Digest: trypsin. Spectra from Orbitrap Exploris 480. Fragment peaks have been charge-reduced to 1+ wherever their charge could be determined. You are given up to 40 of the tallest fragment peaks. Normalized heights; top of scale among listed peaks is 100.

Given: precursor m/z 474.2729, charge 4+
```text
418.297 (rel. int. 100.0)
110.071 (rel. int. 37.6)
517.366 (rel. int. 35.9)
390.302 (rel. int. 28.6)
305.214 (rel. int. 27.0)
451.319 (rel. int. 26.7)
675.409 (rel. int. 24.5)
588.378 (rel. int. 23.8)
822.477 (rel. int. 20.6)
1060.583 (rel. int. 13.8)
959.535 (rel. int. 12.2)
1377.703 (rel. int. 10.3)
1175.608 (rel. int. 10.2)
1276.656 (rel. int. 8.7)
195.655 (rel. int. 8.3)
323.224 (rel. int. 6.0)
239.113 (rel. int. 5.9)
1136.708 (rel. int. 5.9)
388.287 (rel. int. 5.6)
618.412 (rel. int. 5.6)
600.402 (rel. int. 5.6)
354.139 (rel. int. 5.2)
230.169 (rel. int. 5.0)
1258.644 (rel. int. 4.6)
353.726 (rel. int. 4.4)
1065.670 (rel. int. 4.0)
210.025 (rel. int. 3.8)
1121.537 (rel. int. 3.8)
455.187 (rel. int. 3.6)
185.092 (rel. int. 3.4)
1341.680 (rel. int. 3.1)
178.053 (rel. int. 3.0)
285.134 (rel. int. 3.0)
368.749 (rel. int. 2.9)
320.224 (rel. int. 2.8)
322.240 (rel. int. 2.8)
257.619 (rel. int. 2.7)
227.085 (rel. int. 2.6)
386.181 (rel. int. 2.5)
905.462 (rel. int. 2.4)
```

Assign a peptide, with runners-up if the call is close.
(+304.21)-IVTTDTHFSHK(+304.21) - very high

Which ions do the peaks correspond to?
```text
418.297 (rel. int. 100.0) b1
110.071 (rel. int. 37.6) imm. H
517.366 (rel. int. 35.9) b2
390.302 (rel. int. 28.6) a1
305.214 (rel. int. 27.0) whole tag
451.319 (rel. int. 26.7) y1
675.409 (rel. int. 24.5) y3
588.378 (rel. int. 23.8) y2
822.477 (rel. int. 20.6) y4
1060.583 (rel. int. 13.8) y6
959.535 (rel. int. 12.2) y5
1377.703 (rel. int. 10.3) y9
1175.608 (rel. int. 10.2) y7
1276.656 (rel. int. 8.7) y8
195.655 (rel. int. 8.3) ?
323.224 (rel. int. 6.0) ?
239.113 (rel. int. 5.9) internal-TH
1136.708 (rel. int. 5.9) ?
388.287 (rel. int. 5.6) ?
618.412 (rel. int. 5.6) b3
600.402 (rel. int. 5.6) b3-H2O
354.139 (rel. int. 5.2) internal-DTH
230.169 (rel. int. 5.0) ?
1258.644 (rel. int. 4.6) y8-H2O
353.726 (rel. int. 4.4) ?
1065.670 (rel. int. 4.0) ?
210.025 (rel. int. 3.8) ?
1121.537 (rel. int. 3.8) ?
455.187 (rel. int. 3.6) internal-TDTH
185.092 (rel. int. 3.4) ?
1341.680 (rel. int. 3.1) ?
178.053 (rel. int. 3.0) ?
285.134 (rel. int. 3.0) internal-HF
368.749 (rel. int. 2.9) ?
320.224 (rel. int. 2.8) ?
322.240 (rel. int. 2.8) ?
257.619 (rel. int. 2.7) ?
227.085 (rel. int. 2.6) ?
386.181 (rel. int. 2.5) internal-THF
905.462 (rel. int. 2.4) ?
```

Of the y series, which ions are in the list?
y1, y2, y3, y4, y5, y6, y7, y8 and y9.

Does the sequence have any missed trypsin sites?
None were missed.

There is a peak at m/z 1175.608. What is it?
The peak at m/z 1175.608 is assigned to y7, which represents the last 7 residues (DTHFSHK), charge 1+.

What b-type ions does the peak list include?
b1, b2 and b3.